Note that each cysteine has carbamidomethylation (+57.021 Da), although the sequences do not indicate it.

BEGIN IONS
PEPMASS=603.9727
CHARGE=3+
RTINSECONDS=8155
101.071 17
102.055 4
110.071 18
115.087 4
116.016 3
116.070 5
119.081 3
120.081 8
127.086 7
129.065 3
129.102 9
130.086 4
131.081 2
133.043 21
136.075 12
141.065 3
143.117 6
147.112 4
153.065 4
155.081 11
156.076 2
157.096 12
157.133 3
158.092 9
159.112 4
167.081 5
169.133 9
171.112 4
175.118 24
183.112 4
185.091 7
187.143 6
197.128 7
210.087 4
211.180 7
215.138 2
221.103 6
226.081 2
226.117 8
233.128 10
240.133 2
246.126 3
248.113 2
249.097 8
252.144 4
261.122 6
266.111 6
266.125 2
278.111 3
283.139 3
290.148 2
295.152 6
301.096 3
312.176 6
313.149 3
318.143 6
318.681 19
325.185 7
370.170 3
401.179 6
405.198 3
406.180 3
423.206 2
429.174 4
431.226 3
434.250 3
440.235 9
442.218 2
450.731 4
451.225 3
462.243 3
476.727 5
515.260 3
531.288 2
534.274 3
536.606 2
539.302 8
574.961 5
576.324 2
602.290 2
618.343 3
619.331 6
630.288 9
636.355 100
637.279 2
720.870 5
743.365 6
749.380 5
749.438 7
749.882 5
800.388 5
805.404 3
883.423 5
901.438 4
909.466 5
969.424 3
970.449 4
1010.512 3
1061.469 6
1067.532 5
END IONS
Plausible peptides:
- SPQGPYLGTCIPVQHR (0.98)
Mods: only the fixed ones | Elemental formula: C79H124N24O23S | Error: -1.6 ppm | Source protein: UNC-52/Perlecan, putative (Bm8494, A0A4E9FES7) | Residues: 646-661 | Protein's organism: Brugia malayi | Precursor neutral mass: 1808.896 Da
Peaks accounted for: 101.071 immonium Q | 110.071 immonium H | 127.086 internal GP-28 | 133.043 immonium C(cam) | 136.075 immonium Y | 143.117 internal LG-28 | 155.081 internal GP | 157.096 a2 | 158.092 y1-17 | 167.081 b2-18 | 169.133 internal PV-28 | 171.112 internal LG | 175.118 y1 | 185.091 b2 | 197.128 internal PV | 226.117 internal PQ | 233.128 internal PY-28 | 261.122 internal PY | 266.125 internal QH | 283.139 internal PQG | 295.152 y2-17 | 312.176 y2 | 313.149 b3 | 318.143 internal GPY | 318.681 y5^2 | 325.185 internal PVQ | 370.170 b4 | 423.206 y3-17 | 431.226 internal GPYL | 440.235 y3 | 462.243 internal PVQH | 534.274 y9^2 | 539.302 y4 | 574.961 y15^3 | 602.290 a6 | 619.331 y5-17 | 630.288 b6 | 636.355 y5 | 720.870 y12^2 | 743.365 b7 | 749.380 y13^2 | 749.438 y6 | 749.882 y13^2+i | 800.388 b8 | 883.423 b9-18 | 901.438 b9 | 909.466 y7 | 1010.512 y8 | 1061.469 b10 | 1067.532 y9

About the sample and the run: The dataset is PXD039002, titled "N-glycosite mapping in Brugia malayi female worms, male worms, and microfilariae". The material is from Brugia malayi. Conditions of this sample: material: whole worms; time: adult male; treatment: PNGase F deglycosylation in 18O water; extract: total tryptic peptides (no enrichment). The proteins were cleaved with trypsin. Instrument = Q Exactive.